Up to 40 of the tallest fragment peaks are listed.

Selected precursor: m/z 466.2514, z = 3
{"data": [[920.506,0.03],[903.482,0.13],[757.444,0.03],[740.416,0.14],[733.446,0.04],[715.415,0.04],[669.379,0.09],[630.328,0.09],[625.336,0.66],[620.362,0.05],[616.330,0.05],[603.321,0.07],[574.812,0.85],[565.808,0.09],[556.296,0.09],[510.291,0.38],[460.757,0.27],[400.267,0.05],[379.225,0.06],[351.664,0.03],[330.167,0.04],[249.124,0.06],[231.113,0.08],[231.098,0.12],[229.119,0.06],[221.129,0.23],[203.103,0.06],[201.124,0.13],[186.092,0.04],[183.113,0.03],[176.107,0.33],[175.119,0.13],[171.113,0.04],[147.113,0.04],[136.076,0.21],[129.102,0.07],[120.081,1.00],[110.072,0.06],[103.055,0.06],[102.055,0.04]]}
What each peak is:
| m/z | ion |
|---|---|
| 102.055 | E immonium |
| 120.081 | F immonium |
| 136.076 | Y immonium |
| 175.119 | y1 |
| 201.124 | EV-CO internal |
| 203.103 | TE-CO internal |
| 221.129 | a2 |
| 229.119 | EV internal |
| 231.098 | TE internal |
| 231.113 | b2-H2O |
| 249.124 | b2 |
| 330.167 | TEV internal |
| 379.225 | y6++ |
| 460.757 | y7++ |
| 510.291 | y8++ |
| 556.296 | y4-NH3 |
| 565.808 | y9-H2O++ |
| 574.812 | y9++ |
| 616.330 | y10-H2O++ |
| 625.336 | y10++ |
| 669.379 | y5-NH3 |
| 740.416 | y6-NH3 |
| 757.444 | y6 |
| 903.482 | y7-NH3 |
| 920.506 | y7 |
Candidate: FTEVYAINRQR, 99%
Chemical formula: C62H97N19O18
Calculated monoisotopic mass: 1395.7259 Da
Precursor error: +4.6 ppm
Share of listed intensity explained: 83%
Backbone bonds with an ion: 6 of 10
Precursor neutral mass: 1395.732 Da
Stretches of unproven order: A6-Q10

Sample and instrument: Source species: Homo sapiens. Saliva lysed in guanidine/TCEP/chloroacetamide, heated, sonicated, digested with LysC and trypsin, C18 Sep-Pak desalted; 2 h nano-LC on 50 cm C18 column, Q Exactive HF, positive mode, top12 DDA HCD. Digestion protease: trypsin. Ions fragmented via HCD.